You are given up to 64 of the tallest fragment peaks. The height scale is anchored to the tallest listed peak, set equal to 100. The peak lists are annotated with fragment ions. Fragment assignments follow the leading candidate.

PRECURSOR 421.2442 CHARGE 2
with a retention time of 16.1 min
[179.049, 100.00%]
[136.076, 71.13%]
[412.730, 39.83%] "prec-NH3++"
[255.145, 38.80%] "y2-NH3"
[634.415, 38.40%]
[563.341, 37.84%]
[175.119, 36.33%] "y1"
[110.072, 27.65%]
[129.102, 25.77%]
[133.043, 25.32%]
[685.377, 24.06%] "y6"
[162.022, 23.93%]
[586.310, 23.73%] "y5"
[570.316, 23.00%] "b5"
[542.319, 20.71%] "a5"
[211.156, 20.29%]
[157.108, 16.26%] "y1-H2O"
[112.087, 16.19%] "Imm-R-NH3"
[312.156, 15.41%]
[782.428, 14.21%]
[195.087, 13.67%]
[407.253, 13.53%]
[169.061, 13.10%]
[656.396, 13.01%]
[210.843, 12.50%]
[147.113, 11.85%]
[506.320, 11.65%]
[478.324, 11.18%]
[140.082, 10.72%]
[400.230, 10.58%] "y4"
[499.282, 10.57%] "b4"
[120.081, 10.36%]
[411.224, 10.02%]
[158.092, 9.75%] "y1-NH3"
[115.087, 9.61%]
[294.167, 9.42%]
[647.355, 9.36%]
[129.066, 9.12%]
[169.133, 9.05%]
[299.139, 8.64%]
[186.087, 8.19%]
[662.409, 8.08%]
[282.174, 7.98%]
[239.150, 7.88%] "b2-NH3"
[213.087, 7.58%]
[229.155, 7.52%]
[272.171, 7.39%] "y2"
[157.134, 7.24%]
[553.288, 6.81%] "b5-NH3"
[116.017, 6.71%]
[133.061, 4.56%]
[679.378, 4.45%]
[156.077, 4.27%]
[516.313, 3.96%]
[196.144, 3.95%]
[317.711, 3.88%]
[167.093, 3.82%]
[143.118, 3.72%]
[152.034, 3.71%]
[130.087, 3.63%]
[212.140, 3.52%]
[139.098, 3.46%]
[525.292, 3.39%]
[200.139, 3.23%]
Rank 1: RVWGAPR - secure
Calculated mass: 840.4719 Da | Explained intensity: 30% | Backbone bonds with an ion: 6 of 6 | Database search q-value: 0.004 | Protein match: ProSAAS (PCSK1N, Q9UHG2) | Taxon: Homo sapiens | Termini: one end was not made by the enzyme | Order taken from the database: none

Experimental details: Species sampled: Homo sapiens. Sample details: material: brain microvessels; extract: tryptic peptides (FASP). Digestion of the proteins employed trypsin. Instrument: Q Exactive HF; fragmentation: HCD.